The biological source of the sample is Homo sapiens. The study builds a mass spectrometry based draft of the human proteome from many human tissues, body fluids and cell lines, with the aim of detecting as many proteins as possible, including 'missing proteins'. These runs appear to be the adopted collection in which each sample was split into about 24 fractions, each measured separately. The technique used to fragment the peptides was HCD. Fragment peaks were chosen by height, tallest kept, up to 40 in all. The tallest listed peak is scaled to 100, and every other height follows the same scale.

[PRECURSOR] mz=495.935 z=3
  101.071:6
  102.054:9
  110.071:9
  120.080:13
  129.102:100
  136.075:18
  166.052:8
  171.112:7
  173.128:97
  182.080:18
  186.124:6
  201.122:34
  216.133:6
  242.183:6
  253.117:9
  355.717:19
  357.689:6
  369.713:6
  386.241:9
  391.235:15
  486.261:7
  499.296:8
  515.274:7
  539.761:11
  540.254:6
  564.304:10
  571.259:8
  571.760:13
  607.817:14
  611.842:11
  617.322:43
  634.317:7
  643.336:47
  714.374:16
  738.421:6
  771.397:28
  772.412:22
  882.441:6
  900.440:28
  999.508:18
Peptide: SLASKVEGPPGSTQK
Chance of being right: 99%
Also possible: -
PTMs: none; Monoisotopic mass: 1484.7835 Da; Matched intensity: 69%; Backbone bonds with an ion: 8 of 14; Source protein: Tyrosine-protein kinase ZAP-70 (ZAP70, P43403); Protein positions: 599-613; Observed mass: 1484.783 Da; Order not fixed by the main ion series: S1-L2, P10-K15
Assigned peaks:
  101.071:6 (Q immonium)
  102.054:9 (E immonium)
  110.071:9 (none)
  120.080:13 (none)
  129.102:100 (y1-H2O)
  136.075:18 (none)
  166.052:8 (none)
  171.112:7 (none)
  173.128:97 (a2)
  182.080:18 (none)
  186.124:6 (none)
  201.122:34 (b2)
  216.133:6 (internal-SK)
  242.183:6 (none)
  253.117:9 (none)
  355.717:19 (none)
  357.689:6 (y7^2)
  369.713:6 (none)
  386.241:9 (internal-ASKV)
  391.235:15 (none)
  486.261:7 (none)
  499.296:8 (none)
  515.274:7 (none)
  539.761:11 (none)
  540.254:6 (none)
  564.304:10 (y11^2)
  571.259:8 (none)
  571.760:13 (none)
  607.817:14 (y12^2)
  611.842:11 (none)
  617.322:43 (y6)
  634.317:7 (none)
  643.336:47 (y13^2)
  714.374:16 (y7)
  738.421:6 (none)
  771.397:28 (y8)
  772.412:22 (b8)
  882.441:6 (none)
  900.440:28 (y9)
  999.508:18 (y10)